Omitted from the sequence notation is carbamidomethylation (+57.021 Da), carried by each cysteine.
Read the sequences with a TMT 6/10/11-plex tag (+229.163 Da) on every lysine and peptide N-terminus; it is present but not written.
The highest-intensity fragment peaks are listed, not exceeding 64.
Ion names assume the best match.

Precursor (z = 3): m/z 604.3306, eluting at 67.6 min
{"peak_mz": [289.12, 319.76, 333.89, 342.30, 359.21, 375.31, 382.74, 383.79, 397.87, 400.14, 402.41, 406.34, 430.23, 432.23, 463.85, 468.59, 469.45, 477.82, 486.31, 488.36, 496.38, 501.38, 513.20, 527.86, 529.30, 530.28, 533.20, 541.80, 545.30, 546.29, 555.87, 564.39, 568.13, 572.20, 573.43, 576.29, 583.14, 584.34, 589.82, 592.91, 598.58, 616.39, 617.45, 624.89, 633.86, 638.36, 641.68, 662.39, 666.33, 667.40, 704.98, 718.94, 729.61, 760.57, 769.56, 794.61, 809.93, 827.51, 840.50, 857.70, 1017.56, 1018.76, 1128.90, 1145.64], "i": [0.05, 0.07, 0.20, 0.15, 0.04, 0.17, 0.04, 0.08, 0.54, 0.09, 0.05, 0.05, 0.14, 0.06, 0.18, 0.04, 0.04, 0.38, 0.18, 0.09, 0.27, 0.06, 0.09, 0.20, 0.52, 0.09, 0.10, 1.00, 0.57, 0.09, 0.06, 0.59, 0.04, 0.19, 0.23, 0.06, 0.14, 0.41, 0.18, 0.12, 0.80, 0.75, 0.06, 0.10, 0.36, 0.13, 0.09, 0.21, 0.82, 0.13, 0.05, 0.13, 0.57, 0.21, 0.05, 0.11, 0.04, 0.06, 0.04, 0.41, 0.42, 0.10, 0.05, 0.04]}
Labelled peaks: 375.31 y3 +TVR, 488.36 y4 +I, 545.30 y5 +G, 616.39 y6 +A, 729.61 y7 +L, 857.70 y8 +Q, 1017.56 y9 +C, 1145.64 y10 +Q, 573.43 y10^2+, 641.68 y11^2+ +H, 359.21 b1 +E, 430.23 b2 +A, 529.30 b3 +V, 666.33 b4 +H, 333.89 b4^2+, 794.61 b5 +Q, 397.87 b5^2+, 477.82 b6^2+ +C, 541.80 b7^2+ +Q, 633.86 b9^2+ +LA, 662.39 b10^2+ +G, 718.94 b11^2+ +I, 769.56 b12^2+ +T, 840.50 y8-NH3, 624.89 b9-H2O^2+, 760.57 b12-H2O^2+, 809.93 b13-H2O^2+, 402.41 a2, 501.38 a3, 638.36 a4, 530.28 b3 isotope, 546.29 y5 isotope, 617.45 y6 isotope, 667.40 b4 isotope
First choice: EAVHQCQLAGITVR (0.99)
Theoretical neutral mass: 1809.9722 Da | Precursor mass error: -1.3 ppm | Explained intensity: 66% | Bonds covered: 12 of 13 | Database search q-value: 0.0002 | Source protein: Ion-transporting P-type ATPase (PAPYR_761, A0ABQ8UUE7) | Location: 613-626 | Protein's organism: Paratrimastix pyriformis | Measured neutral mass: 1809.970 Da | Order not fixed by the main ion series: V13-R14

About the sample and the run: Species sampled: Paratrimastix pyriformis. Conditions of this sample: material: cells; tmt channels: differential centrifugation subcellular fractions (LOPIT). The digestion used trypsin. Instrument used: Orbitrap Fusion. Fragmentation used: CID. MS2 resolution: low (0.5 m/z tolerance).